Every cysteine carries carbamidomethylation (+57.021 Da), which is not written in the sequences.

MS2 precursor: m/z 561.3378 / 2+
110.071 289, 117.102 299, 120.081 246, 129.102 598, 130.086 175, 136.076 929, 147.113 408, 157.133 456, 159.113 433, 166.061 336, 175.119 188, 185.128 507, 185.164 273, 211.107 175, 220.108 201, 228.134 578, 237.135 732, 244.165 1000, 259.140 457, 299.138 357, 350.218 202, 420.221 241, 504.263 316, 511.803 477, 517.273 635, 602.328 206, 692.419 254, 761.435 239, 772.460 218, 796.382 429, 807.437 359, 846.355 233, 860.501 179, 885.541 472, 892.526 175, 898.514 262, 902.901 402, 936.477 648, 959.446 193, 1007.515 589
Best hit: VHLTNITVPK - 99%
Chemical formula: C51H88N14O14
Precursor mass error: +0.5 ppm
Backbone bonds with an ion: 5 of 9
Observed mass: 1120.661 Da
Fragment annotation:
110.071 289 imm H, 117.102 299 none, 120.081 246 none, 129.102 598 y1-H2O, 130.086 175 y1-NH3, 136.076 929 none, 147.113 408 y1, 157.133 456 none, 159.113 433 none, 166.061 336 none, 175.119 188 none, 185.128 507 none, 185.164 273 none, 211.107 175 none, 220.108 201 none, 228.134 578 none, 237.135 732 b2, 244.165 1000 y2, 259.140 457 none, 299.138 357 none, 350.218 202 b3, 420.221 241 none, 504.263 316 none, 511.803 477 y9++, 517.273 635 none, 602.328 206 none, 692.419 254 none, 761.435 239 b7-H2O, 772.460 218 y7, 796.382 429 none, 807.437 359 none, 846.355 233 none, 860.501 179 b8-H2O, 885.541 472 y8, 892.526 175 none, 898.514 262 none, 902.901 402 none, 936.477 648 none, 959.446 193 none, 1007.515 589 none

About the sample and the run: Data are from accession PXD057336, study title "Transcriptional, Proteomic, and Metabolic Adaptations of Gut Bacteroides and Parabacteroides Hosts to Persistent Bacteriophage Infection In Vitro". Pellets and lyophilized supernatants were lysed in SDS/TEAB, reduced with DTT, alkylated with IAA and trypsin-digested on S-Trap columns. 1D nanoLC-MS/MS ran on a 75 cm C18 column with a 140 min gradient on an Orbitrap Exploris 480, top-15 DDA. The peptides result from digestion with trypsin. The measurements used Orbitrap Exploris 480 as the mass spectrometer and HCD for fragmentation.